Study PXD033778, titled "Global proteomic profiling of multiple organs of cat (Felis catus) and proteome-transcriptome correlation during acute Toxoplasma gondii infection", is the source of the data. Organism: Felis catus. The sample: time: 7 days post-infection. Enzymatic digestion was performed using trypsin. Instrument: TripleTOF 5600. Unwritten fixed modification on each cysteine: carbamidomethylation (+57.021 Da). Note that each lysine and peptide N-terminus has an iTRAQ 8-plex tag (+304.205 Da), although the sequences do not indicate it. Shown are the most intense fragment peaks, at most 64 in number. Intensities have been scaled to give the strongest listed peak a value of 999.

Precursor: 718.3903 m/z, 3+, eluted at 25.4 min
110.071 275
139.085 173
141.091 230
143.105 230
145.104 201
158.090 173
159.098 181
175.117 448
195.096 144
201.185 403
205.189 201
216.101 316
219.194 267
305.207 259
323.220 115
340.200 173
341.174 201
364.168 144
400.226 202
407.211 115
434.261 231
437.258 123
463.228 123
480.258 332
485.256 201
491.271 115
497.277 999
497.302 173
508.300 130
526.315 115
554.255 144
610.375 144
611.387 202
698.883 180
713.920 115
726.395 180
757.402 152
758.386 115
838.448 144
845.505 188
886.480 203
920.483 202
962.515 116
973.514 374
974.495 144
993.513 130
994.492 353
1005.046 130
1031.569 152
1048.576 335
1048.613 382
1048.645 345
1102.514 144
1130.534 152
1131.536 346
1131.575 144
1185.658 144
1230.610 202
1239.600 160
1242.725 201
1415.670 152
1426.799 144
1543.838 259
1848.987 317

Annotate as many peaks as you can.
158.090 [y1-17], 175.117 [y1], 400.226 [y4], 434.261 [b1], 480.258 [y5-17], 491.271 [b2], 497.277 [y5], 526.315 [b4(2+)], 610.375 [y6], 698.883 [b7(2+)], 886.480 [y8], 973.514 [y9], 1230.610 [y11], 1543.838 [b8]

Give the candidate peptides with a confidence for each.
EGKQESEFLPPAGR
Posterior probability: 99%
Alternative assignments: -

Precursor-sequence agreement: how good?
theoretical_mz=718.3985; error=-11.5 ppm.

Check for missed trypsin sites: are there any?
1: after K3.